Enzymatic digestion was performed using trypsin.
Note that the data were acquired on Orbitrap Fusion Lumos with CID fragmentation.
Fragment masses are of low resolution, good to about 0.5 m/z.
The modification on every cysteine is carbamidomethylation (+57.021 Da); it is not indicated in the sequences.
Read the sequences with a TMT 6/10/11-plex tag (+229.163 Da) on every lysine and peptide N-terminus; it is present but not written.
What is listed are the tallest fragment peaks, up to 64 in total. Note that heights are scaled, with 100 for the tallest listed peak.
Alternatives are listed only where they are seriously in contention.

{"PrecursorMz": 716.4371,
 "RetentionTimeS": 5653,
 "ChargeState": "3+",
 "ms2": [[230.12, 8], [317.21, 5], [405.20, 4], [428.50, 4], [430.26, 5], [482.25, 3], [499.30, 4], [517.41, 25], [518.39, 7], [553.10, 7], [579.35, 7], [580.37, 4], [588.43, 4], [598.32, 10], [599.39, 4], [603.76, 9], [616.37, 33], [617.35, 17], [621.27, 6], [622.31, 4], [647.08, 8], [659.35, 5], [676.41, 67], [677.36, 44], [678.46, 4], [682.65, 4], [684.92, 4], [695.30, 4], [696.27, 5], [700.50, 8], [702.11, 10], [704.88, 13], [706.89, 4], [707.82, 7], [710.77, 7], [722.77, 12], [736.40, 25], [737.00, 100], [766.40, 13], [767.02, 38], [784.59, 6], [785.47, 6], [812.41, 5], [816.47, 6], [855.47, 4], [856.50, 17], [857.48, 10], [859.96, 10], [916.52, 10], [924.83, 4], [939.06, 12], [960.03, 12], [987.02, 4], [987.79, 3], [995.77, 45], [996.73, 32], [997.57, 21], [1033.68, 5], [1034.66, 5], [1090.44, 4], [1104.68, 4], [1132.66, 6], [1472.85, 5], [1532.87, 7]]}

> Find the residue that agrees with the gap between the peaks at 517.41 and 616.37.
Gap: 98.96 | Match: valine (V) | Residue mass: 99.07

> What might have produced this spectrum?
SLSVPAASTAKPPPLPR - confident

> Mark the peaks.
317.21 b1
430.26 b2
482.25 y4
499.30 b3-H2O
517.41 b3
518.39 b3 13C
553.10 y8 2+
579.35 y5
588.43 a4
598.32 b4-H2O
599.39 b4-H2O 13C
603.76 y9 2+
616.37 b4
617.35 b4 13C
647.08 y10 2+
659.35 y6-NH3
676.41 y6
682.65 y11 2+
736.40 b11 2+
766.40 y13 2+ or b6-H2O
784.59 b6
855.47 b7
859.96 y15 2+
916.52 y16 2+
939.06 b15 2+
987.02 b16 2+
1033.68 y7
1104.68 y8

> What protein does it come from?
Tuberin (TSC2, P49815), residues 1252 to 1268.

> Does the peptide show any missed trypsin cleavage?
It has none.